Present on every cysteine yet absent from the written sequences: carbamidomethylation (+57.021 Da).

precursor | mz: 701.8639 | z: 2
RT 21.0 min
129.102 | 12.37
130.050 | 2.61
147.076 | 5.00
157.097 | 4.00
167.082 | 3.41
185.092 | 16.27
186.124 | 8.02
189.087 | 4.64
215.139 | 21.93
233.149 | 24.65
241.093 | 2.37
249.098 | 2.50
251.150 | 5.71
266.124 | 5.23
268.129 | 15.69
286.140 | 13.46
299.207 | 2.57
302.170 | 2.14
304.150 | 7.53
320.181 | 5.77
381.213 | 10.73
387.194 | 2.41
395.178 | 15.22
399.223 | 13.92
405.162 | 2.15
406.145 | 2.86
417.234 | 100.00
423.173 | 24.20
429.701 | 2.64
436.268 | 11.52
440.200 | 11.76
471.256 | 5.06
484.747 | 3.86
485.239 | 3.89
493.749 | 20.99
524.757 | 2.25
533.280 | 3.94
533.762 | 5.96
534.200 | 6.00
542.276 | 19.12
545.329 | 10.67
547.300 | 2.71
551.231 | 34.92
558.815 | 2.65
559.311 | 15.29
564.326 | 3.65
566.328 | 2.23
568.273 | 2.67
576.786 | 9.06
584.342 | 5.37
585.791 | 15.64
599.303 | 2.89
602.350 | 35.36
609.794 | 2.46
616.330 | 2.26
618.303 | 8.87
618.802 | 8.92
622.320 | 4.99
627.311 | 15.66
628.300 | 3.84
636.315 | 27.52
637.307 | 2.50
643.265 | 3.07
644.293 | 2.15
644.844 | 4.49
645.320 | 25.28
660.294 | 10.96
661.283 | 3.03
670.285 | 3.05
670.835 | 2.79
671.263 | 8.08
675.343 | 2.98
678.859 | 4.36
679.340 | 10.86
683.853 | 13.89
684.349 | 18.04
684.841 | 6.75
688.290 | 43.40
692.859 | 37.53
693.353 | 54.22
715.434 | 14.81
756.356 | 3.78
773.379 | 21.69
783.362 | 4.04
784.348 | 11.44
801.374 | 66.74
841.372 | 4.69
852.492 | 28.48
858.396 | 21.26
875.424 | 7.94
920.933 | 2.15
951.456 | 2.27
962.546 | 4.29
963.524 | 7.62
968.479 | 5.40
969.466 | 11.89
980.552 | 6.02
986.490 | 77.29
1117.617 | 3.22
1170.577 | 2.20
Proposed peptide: GGGNHQHIGKPSTI [99%]
Chemical formula: C59H95N21O19
Calculated monoisotopic mass: 1401.7113 Da
Precursor mass error: +1.4 ppm
Bonds covered: 12 of 13
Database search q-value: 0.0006
Protein match: Large ribosomal subunit protein uL2 (RPL8, P62917)
Location: 212-225
Cleavage: one end was not made by the enzyme
Residues whose order the peaks leave open: none
Labelled peaks:
ion	m/z
PS-CO internal	157.097
PS-H2O internal	167.082
PS internal	185.092
GK internal	186.124
ST internal	189.087
y2-H2O	215.139
y2	233.149
HI internal	251.150
HQ internal	266.124
PST-H2O internal	268.129
PST internal	286.140
IGK internal	299.207
y3-H2O	302.170
y3	320.181
a5	395.178
y4-H2O	399.223
b5-H2O	405.162
b5-NH3	406.145
y4	417.234
b5	423.173
b9++	429.701
HIGK internal	436.268
b10-H2O++	484.747
b10-NH3++	485.239
b10++	493.749
b11-NH3++	533.762
b6-NH3	534.200
b11++	542.276
y5	545.329
b6	551.231
y10++	559.311
b12-H2O++	576.786
y6-H2O	584.342
b12++	585.791
y6	602.350
y11++	616.330
b13-H2O++	627.311
b13++	636.315
y12++	644.844
a7	660.294
b7-H2O	670.285
b7-NH3	671.263
b7	688.290
parent-H2O++	692.859
parent-NH3++	693.353
y7	715.434
a8	773.379
b8-H2O	783.362
b8-NH3	784.348
b8	801.374
b9-NH3	841.372
y8	852.492
b9	858.396
y9-H2O	962.546
y9-NH3	963.524
b10-H2O	968.479
b10-NH3	969.466
y9	980.552
b10	986.490
y10	1117.617
b12	1170.577

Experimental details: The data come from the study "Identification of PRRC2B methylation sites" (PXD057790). This one is from Homo sapiens. Conditions of this sample: strain: HEK 293T; extract: chymotrypsin digest. The proteins had been digested by chymotrypsin. Run on Q Exactive, fragmented with HCD.